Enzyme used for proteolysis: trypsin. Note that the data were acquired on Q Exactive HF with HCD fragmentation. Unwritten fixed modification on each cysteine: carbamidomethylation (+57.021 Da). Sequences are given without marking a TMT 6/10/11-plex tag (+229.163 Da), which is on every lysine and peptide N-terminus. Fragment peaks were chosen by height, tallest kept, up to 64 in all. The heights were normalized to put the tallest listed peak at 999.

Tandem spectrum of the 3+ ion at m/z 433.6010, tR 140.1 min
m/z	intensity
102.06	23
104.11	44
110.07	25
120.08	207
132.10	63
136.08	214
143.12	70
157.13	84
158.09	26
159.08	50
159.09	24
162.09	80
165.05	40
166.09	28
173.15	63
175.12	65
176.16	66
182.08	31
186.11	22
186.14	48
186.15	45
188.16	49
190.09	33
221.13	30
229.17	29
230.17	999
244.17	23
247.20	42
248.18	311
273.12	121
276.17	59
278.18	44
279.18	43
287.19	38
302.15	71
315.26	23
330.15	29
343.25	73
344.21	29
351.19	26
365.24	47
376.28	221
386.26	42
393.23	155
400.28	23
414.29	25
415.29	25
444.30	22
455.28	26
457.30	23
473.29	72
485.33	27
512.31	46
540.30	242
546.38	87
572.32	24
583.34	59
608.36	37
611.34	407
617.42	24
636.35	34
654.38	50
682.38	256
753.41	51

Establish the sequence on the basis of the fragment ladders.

The precursor ion at m/z 433.6010 carries charge 3+, so its neutral mass is 1297.781 Da.

From a start of water plus a proton (19.018), the y ions read from the C-terminal end:
y1 376.28: +357.26 = K(+229.16)
y3 546.38: +170.10 = a gap that fits A + V, or G + L/I (order open)
y4 617.42: +71.04 = A
Remaining mass between the last y ion and MH+: 681.37 = residues left unassigned

The b-ion series, read from the N-terminus, with a start of 1.007 (one proton):
b1 393.23: +392.22 = Y with the terminal +229.16
b2 540.30: +147.07 = F
b3 611.34: +71.04 = A
b4 682.38: +71.04 = A
b5 753.41: +71.03 = A
What remains between the final b ion and the whole peptide (MH+, less water)? 527.37 = residues left unassigned

Result: YFAAA<170.10>K, incomplete where a mass is shown.

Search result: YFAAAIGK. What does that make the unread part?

IG accounts for the 170.10 gap (calc. 170.106).
Total: 1297.780 Da calculated, 1297.781 Da from the precursor.

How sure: confident, 99%
Assignments: 120.08 Imm-F; 136.08 Imm-Y; 230.17 intact tag; 365.24 a1; 376.28 y1; 393.23 b1; 415.29 y2-H2O; 512.31 a2; 540.30 b2; 546.38 y3; 583.34 a3; 611.34 b3; 617.42 y4; 654.38 a4; 682.38 b4; 753.41 b5